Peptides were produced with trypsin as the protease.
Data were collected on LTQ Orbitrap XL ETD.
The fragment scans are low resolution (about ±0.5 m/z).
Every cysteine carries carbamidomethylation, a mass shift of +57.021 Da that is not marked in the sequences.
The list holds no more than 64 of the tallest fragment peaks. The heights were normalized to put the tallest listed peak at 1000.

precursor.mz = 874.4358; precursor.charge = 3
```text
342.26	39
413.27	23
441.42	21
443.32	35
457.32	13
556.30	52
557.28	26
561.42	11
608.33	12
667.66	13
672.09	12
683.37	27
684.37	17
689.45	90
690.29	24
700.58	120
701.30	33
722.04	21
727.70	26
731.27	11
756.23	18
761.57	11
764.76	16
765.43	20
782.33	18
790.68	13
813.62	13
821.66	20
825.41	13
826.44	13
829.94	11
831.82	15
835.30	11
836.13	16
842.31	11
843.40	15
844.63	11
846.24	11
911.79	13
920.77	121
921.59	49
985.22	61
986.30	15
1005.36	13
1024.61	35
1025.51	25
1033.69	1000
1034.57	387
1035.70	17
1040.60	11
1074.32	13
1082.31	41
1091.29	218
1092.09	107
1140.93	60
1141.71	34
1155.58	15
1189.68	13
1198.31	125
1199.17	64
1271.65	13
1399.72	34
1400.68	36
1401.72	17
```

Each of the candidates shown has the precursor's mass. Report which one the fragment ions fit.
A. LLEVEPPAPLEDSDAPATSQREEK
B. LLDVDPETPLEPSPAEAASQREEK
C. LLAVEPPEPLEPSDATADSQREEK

Answer: B
Matched b and y ion counts: 4 for A, 17 for B and 4 for C.

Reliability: 0.99
Fragment assignments:
1033.69 → y(19)++
1091.29 → y(20)++
1198.31 → y(22)++
920.77 → y(17)++
700.58 → y(13)++
689.45 → y(5)
985.22 → y(18)++
1140.93 → y(21)++
556.30 → b(5)
342.26 → b(3)
1400.68 → y(13) 13C
1024.61 → y(19)-H2O++
1399.72 → y(13)
690.29 → y(5) 13C
413.27 → a(4)
441.42 → b(4)